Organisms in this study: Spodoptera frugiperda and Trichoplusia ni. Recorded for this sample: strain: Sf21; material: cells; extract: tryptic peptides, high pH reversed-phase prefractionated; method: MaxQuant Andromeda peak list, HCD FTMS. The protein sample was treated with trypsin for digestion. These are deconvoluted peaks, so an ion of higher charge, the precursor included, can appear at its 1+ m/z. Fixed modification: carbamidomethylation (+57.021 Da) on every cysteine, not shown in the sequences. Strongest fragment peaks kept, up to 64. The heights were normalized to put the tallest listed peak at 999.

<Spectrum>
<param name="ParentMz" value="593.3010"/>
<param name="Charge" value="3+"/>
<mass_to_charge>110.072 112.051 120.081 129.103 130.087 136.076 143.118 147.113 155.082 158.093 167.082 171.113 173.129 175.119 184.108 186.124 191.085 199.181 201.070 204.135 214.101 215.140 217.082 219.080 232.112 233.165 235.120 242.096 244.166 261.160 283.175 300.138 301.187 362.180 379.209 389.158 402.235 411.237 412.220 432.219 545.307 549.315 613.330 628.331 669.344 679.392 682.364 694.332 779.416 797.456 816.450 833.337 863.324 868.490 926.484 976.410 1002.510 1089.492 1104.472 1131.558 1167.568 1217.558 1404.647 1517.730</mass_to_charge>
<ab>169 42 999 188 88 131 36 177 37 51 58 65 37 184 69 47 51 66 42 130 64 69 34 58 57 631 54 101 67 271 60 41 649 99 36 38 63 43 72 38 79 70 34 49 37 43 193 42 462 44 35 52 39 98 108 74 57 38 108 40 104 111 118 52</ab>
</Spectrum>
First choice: FLIGSEEGEHHLQPGK
Reliability: high, 99%
Calculated mass: 1776.8795 Da
Bonds covered: 9 of 15
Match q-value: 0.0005
Observed mass: 1776.881 Da
Peak annotations: 120.081 (imm(F)) | 301.187 (y3) | 233.165 (a2) | 261.160 (b2) | 129.103 (y1-H2O) | 147.113 (y1) | 110.072 (imm(H)) | 204.135 (y2) | 1404.647 (y13) | 130.087 (y1-NH3) | 412.220 (y4-NH3) | 171.113 (IG internal) | 283.175 (y3-H2O) | 1002.510 (y9) | 1517.730 (y14) | 186.124 (y2-H2O) | 411.237 (y4-H2O) | 679.392 (y6) | 1131.558 (y10) | 155.082 (PG internal) | 379.209 (HLQ internal) | 143.118 (IG-CO internal) | 816.450 (y7) | 217.082 (SE internal)